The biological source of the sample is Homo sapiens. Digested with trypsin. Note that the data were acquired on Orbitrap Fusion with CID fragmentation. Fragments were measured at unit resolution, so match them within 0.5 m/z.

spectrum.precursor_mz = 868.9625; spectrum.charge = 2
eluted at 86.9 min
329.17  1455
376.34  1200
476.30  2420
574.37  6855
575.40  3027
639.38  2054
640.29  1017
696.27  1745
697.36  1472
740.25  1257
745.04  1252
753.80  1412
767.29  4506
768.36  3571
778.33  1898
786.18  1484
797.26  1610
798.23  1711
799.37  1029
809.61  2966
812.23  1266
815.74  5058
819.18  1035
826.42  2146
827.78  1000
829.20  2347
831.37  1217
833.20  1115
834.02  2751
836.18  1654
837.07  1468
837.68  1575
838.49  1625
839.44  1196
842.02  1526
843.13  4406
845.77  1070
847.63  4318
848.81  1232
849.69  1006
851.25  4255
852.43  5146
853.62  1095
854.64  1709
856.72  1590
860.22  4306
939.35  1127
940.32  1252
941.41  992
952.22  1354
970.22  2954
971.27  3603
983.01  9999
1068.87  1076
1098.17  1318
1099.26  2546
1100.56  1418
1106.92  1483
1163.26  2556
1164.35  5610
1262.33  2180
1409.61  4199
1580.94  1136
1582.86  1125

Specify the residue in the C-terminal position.
Residue: arginine (R).

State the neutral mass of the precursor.
Mass (neutral) 1735.910 Da, computed as (m/z − 1.00728) × 2.

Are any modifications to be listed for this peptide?
Yes (a TMT 6/10/11-plex tag on the N-terminus).

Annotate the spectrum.
574.37 [y(6)] | 786.18 [y(8)] | 970.22 [y(10)] | 329.17 [b(1)] | 476.30 [b(2)] | 639.38 [b(3)] | 696.27 [b(4)] | 767.29 [b(5)] | 860.22 [parent-18^2] | 575.40 [y(6) isotope] | 640.29 [b(3) isotope]

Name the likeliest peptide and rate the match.
[+229.1629]-VFYGAPSPDGALGTR
Match probability: 0.99

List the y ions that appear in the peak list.
y6, y8 and y10.

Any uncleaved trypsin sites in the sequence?
No site was missed.

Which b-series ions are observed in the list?
b1, b2, b3, b4 and b5.

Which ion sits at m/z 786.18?
The ion y(8) gives the peak at m/z 786.18; it corresponds to the last 8 residues (PDGALGTR), charge 1+.